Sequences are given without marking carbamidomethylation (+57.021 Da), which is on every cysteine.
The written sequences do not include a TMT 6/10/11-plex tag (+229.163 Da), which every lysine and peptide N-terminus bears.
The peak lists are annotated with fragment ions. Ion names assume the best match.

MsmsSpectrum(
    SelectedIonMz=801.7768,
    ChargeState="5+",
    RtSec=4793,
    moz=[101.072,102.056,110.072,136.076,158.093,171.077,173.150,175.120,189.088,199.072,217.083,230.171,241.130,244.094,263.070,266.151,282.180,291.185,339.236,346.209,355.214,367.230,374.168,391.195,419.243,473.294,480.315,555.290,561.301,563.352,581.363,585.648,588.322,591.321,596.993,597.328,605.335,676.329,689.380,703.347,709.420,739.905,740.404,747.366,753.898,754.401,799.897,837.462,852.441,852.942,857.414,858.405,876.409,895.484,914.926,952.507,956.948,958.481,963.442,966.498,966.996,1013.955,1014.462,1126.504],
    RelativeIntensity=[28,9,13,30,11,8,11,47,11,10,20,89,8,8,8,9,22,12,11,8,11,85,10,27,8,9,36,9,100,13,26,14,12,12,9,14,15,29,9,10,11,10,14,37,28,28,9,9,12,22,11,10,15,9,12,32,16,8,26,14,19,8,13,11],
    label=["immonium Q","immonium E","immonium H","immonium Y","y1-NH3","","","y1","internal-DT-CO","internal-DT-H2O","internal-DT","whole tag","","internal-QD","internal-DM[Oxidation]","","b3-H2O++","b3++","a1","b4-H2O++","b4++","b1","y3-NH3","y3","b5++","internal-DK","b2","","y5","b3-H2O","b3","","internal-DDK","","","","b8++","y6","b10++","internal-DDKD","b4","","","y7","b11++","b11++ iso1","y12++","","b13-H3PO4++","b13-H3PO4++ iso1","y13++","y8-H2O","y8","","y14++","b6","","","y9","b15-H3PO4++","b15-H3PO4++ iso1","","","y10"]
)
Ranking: {"HLTQQDTRPAEQS[Phospho]LDM[Oxidation]DDKDYSEADGLSER": "confident"}
Modifications: phosphorylation on S13 and oxidation on M16
Formula: C156[13C]8H261N44[15N]2O66PS
Theoretical neutral mass: 4003.8148 Da
Share of listed intensity explained: 85%
Cleavages seen: 20 of 29
Protein's organism: Mus musculus
Precursor neutral mass: 4003.848 Da

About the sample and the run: Source organism: Mus musculus. Phosphoproteomics of mouse models of neurodegeneration (CK-p25, 5XFAD, Tau P301S) in hippocampus and cortex, compared with wild-type or control mice. TMT-multiplexed peptides were enriched for phosphotyrosine, MAPK/CDK substrate motifs or global phosphopeptides. Sample conditions: method: TMT labelled, phosphopeptide enrichment, LC-MS/MS. Protease: trypsin. Acquired with HCD fragmentation.